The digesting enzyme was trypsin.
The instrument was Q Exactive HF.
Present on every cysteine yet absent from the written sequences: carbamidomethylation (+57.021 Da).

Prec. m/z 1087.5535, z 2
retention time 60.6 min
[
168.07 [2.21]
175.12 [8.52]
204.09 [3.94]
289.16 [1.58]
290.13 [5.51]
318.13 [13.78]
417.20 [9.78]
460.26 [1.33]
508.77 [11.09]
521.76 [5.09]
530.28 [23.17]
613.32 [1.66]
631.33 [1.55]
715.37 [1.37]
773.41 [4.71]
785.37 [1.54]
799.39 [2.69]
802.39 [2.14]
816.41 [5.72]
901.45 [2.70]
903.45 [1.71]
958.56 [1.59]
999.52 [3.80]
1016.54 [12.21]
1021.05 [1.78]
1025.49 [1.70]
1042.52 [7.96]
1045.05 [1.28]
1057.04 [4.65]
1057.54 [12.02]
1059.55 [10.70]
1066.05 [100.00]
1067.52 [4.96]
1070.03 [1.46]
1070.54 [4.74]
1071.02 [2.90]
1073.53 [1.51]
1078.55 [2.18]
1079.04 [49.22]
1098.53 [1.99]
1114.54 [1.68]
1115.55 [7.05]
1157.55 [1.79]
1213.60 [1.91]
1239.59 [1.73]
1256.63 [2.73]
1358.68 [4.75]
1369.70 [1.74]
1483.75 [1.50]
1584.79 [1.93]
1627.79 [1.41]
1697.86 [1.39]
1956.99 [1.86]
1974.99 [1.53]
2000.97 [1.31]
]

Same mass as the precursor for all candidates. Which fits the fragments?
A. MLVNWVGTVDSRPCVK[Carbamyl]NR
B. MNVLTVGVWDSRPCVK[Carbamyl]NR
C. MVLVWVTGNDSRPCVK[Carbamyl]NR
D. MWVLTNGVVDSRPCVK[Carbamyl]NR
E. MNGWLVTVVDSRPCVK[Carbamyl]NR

D. Matched b and y ions by option: 8 for A, 8 for B, 7 for C, 14 for D and 9 for E.

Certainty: 90%
Marked peaks: 175.12 (y1); 289.16 (y2); 460.26 (y3); 816.41 (y6); 1059.55 (y8); 715.37 (y12²⁺); 318.13 (b2); 417.20 (b3); 530.28 (b4); 631.33 (b5); 802.39 (b7); 901.45 (b8); 1115.55 (b10); 1358.68 (b12); 799.39 (y6-NH3); 1042.52 (y8-NH3); 1157.55 (y9-NH3); 1256.63 (y10-NH3); 1627.79 (y14-NH3); 613.32 (b5-H2O); 785.37 (b7-NH3); 1098.53 (b10-NH3); 290.13 (a2); 1078.55 (precursor-H2O²⁺); 1079.04 (precursor-NH3²⁺)